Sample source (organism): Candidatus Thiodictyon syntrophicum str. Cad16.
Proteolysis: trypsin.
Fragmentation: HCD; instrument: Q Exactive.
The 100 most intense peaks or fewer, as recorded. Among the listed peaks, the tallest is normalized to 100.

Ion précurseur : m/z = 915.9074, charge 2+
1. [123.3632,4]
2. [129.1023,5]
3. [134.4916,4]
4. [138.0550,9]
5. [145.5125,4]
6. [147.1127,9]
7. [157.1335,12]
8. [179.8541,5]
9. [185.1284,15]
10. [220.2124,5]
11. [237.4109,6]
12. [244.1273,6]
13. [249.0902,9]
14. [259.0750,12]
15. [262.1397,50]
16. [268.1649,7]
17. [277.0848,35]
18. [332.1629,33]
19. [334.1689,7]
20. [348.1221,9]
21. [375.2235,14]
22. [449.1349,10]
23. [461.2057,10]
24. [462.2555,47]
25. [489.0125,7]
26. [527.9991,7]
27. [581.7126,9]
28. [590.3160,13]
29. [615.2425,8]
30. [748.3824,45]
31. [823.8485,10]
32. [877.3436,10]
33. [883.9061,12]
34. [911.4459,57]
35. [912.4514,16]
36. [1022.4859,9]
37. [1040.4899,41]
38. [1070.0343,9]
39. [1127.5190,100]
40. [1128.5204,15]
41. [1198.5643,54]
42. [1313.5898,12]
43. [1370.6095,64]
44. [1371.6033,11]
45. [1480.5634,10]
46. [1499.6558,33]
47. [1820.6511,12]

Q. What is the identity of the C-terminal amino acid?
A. The residue is lysine (K).

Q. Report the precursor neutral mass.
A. 1829.800 Da = 2 × (m/z − 1.00728).

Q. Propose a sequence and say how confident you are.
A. LAM(ox)EGDASEYGTQSIDK (99%)

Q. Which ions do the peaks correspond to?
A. y1-H2O at 129.1023, y1 at 147.1127, a2 at 157.1335, b2 at 185.1284, y2-H2O at 244.1273, internal M(ox)E-CO at 249.0902, internal M(ox)E-H2O at 259.0750, y2 at 262.1397, b3-CH4SO at 268.1649, internal M(ox)E at 277.0848, b3 at 332.1629, internal AM(ox)E at 348.1221, y3 at 375.2235, internal M(ox)EGD at 449.1349, b4 at 461.2057, y4 at 462.2555, y5 at 590.3160, b6-H2O at 615.2425, y7 at 748.3824, y15++ at 823.8485, precursor-CH4SO++ at 883.9061, y8 at 911.4459, y8 isotope at 912.4514, y9-H2O at 1022.4859, y9 at 1040.4899, y10 at 1127.5190, y10 isotope at 1128.5204, y11 at 1198.5643, y12 at 1313.5898, y13 at 1370.6095, y13 isotope at 1371.6033, y14 at 1499.6558